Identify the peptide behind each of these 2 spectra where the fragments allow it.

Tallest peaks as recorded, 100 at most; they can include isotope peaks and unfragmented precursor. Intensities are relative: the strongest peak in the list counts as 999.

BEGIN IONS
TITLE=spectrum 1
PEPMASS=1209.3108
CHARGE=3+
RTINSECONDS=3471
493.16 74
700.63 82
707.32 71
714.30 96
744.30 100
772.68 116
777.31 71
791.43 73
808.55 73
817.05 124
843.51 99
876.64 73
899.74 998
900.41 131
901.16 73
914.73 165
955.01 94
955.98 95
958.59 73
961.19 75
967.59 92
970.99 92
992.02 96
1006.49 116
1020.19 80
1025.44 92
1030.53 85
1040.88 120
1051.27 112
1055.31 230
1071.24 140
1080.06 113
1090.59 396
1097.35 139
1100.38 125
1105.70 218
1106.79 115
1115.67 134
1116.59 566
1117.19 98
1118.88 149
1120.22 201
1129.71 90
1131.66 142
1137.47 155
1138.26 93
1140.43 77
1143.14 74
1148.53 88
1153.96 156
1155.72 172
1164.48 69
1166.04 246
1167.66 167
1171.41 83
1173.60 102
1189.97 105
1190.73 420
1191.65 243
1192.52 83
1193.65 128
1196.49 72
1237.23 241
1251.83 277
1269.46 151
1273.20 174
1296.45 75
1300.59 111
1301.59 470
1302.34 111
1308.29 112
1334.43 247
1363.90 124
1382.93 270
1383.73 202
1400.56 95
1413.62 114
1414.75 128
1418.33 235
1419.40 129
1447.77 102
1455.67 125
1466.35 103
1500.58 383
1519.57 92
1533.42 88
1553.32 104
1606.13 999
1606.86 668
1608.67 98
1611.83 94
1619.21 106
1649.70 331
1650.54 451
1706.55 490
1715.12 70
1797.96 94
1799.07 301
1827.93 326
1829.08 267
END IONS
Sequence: LTISPDYAYGATGHPGIIPPN(+0.98)ATLVFDVELLKLE
Estimated confidence: 0.55
Also possible: LTISPDYAYGATGHPGIIPPNATLVFDVELLKLE at M+1, probability 0.30; something unlisted, probability 0.15
Either deamidation, or the instrument picked a heavier isotope.
Fragment assignments for the first candidate: 1606.13 (y30^2), 1706.55 (y32^2), 1301.59 (y25^2), 1090.59 (y20^2), 1500.58 (y28^2), 1649.70 (y31^2), 1827.93 (b18), 1799.07 (y16), 1829.08 (b18 iso1), 1105.70 (y9), 1273.20 (y24^2), 914.73 (b18^2), 1006.49 (b9-H2O), 1106.79 (y9 iso1), 1447.77 (b14), 744.30 (y6), 843.51 (y7), 958.59 (y8), 1715.12 (b17)

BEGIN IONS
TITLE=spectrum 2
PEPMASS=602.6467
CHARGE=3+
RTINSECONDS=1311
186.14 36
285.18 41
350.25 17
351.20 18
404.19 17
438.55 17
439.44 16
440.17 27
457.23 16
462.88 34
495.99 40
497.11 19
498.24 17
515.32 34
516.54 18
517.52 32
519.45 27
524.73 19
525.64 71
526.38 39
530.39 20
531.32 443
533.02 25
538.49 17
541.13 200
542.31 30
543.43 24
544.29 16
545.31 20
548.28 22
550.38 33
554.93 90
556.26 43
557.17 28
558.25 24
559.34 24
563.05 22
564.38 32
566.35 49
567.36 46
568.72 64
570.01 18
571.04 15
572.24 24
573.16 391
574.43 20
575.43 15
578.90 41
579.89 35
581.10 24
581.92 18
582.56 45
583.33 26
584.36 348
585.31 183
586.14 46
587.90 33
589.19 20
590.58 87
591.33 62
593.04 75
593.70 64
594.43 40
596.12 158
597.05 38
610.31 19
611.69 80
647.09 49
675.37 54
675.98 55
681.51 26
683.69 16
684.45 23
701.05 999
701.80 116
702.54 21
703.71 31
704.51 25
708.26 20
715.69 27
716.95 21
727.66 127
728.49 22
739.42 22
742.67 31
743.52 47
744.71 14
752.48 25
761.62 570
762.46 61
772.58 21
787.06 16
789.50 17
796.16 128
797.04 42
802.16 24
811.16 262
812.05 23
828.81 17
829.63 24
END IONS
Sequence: ANVN(+0.98)GGAIALGHPLGGSGSR
Estimated confidence: 0.95
Also possible: -
Modified residues: deamidation on N4; Formula: C75H124N26O26; Monoisotopic mass: 1804.9180 Da; Error: +0.1 ppm; Bond coverage: 4 of 19
Fragment assignments: 701.05 (b16^2), 761.62 (y17^2), 811.16 (y18^2), 541.13 (y18^3), 554.93 (y12^2), 285.18 (b3), 186.14 (b2)

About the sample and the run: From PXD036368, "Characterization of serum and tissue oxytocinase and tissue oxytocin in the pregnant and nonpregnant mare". The sample material stems from Equus caballus. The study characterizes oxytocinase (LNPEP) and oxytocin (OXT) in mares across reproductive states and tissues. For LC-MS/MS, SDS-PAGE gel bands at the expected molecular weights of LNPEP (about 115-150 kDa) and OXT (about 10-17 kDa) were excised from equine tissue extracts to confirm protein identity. The proteins had been digested by trypsin. Run on Orbitrap Fusion. Low-resolution MS/MS; allow 0.5 m/z on fragment masses.